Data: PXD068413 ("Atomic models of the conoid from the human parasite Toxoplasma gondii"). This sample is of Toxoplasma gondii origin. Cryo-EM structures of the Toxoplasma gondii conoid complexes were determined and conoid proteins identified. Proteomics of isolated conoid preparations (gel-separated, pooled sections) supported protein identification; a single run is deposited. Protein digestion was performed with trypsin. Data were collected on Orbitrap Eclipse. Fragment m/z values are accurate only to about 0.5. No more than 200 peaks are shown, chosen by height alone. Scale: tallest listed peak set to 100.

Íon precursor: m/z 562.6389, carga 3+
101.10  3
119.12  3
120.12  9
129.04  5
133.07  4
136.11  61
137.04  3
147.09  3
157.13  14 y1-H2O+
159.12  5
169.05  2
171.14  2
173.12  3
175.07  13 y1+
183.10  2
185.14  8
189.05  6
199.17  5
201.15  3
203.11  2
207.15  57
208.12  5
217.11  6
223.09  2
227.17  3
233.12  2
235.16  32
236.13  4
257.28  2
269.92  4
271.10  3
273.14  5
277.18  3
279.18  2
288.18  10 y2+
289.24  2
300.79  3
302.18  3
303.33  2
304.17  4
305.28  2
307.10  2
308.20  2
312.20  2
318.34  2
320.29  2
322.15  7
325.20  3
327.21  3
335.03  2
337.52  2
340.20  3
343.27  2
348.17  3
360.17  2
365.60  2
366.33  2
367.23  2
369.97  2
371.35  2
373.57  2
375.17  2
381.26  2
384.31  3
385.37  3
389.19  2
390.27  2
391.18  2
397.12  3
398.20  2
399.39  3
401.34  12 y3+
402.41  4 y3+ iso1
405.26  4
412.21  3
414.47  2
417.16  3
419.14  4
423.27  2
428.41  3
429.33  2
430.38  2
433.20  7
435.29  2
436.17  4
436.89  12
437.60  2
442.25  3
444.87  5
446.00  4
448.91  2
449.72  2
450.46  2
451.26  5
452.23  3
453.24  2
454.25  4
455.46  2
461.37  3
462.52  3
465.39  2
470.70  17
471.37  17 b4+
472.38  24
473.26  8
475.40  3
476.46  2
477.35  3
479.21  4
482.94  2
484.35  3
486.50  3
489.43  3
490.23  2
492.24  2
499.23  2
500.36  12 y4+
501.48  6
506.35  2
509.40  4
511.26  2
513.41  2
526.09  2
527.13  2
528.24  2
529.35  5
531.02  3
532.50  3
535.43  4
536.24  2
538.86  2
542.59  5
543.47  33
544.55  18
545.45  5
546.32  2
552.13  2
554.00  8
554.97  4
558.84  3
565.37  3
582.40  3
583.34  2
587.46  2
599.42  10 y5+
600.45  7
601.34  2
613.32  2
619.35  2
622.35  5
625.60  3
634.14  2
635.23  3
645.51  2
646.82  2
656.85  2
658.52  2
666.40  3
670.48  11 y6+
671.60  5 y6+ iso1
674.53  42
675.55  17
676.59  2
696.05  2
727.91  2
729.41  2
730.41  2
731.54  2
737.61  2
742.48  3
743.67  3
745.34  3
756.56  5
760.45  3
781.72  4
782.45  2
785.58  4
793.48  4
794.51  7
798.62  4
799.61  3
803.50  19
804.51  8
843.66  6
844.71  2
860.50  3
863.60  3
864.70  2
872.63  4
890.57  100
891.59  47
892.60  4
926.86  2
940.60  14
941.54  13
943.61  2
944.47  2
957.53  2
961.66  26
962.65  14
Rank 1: QTLQEC[+57.0215]QQAVVLLR [confident]
Molecular formula: C71H124N22O23S | Monoisotopic mass: 1684.8930 Da | Precursor mass error: +1.1 ppm | Matched intensity: 9% | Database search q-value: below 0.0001 | From protein: Myosin H (TGME49_243250, A0A125YQD4) | Protein positions: 1071-1084 | Species: Toxoplasma gondii | Measured neutral mass: 1684.895 Da